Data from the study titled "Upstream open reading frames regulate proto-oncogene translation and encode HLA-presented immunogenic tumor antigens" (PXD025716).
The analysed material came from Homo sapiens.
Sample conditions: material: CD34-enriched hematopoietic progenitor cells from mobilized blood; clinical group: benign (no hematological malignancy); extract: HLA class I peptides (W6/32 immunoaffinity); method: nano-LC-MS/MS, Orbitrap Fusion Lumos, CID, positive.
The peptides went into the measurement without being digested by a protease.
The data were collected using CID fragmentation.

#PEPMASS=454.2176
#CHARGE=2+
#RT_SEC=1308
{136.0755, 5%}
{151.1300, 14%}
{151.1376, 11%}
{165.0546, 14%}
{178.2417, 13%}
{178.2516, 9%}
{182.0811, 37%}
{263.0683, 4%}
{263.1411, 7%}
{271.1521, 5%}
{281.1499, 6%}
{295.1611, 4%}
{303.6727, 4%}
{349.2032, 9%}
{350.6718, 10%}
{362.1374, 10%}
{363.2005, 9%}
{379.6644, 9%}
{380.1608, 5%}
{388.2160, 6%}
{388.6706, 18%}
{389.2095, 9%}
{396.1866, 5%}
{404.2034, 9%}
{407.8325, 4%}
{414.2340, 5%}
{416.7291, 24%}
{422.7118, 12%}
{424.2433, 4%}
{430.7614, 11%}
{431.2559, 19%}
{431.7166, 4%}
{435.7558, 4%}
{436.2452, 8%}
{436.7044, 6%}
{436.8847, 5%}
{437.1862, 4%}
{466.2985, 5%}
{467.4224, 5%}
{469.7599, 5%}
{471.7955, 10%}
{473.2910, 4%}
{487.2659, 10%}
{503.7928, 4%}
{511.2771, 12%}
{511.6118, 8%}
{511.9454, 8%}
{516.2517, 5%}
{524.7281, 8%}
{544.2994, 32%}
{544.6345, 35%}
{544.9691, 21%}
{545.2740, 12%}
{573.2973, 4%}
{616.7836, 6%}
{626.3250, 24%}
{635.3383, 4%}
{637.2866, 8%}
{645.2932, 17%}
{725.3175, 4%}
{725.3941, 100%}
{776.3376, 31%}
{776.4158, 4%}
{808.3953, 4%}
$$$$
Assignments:
  263.14 y2
  637.29 y6
  271.15 b2
  516.25 b5
  645.29 b6
  776.34 b7
  388.67 b7++
  379.66 b7-H2O++
  380.16 b7-NH3++
Top hit: NRTGSEML
Estimated confidence: probable
Chemical formula: C35H62N12O14S
Calculated mass: 906.4229 Da
Matched intensity: 14%
Cleavages seen: 4 of 7
Source protein: Nucleolar protein 9 (NOP9, Q86U38)
Residues: 103-110
Taxon: Homo sapiens
Residues whose order the peaks leave open: N1-R2, T3-S5